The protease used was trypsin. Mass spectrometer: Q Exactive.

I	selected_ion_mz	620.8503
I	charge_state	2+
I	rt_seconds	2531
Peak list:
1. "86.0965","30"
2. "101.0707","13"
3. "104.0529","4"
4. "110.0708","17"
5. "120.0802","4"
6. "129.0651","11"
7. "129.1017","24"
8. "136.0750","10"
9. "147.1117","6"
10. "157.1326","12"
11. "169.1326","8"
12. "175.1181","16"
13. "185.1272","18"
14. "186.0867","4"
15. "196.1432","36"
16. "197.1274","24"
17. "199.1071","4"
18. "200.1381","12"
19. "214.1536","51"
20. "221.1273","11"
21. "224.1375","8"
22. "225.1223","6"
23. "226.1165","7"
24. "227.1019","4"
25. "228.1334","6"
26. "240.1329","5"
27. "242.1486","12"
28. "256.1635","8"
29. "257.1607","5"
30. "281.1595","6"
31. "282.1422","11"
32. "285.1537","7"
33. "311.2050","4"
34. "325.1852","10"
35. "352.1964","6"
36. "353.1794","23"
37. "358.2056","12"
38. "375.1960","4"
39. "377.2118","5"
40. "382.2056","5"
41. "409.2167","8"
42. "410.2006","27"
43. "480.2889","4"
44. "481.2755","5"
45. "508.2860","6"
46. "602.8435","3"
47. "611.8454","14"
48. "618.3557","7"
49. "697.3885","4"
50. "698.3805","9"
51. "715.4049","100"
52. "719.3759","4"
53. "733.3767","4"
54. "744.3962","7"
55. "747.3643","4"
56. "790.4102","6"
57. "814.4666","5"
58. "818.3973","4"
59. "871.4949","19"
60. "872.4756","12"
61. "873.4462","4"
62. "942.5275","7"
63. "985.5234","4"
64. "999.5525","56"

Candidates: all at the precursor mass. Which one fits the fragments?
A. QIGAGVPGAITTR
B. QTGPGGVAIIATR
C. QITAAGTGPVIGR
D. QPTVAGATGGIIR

Selected: A, QIGAGVPGAITTR.

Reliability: 99%
Matched peaks: 175.1181 y1, 377.2118 y3, 618.3557 y6, 715.4049 y7, 358.2056 y7(2+), 814.4666 y8, 871.4949 y9, 942.5275 y10, 999.5525 y11, 242.1486 b2, 697.3885 y7-H2O, 698.3805 y7-NH3, 224.1375 b2-H2O, 225.1223 b2-NH3, 281.1595 b3-H2O, 282.1422 b3-NH3, 352.1964 b4-H2O, 353.1794 b4-NH3, 409.2167 b5-H2O, 410.2006 b5-NH3, 508.2860 b6-H2O, 101.0707 a1, 214.1536 a2, 611.8454 p-H2O(2+), 129.0651 int. GA, 157.1326 int. AI-CO, 169.1326 int. VP-CO, 185.1272 int. AI, 186.0867 int. GAG, 197.1274 int. VP, 226.1165 int. PGA, 228.1334 int. AGV, 285.1537 int. GAGV, 325.1852 int. AGVP, 86.0965 Imm-L/I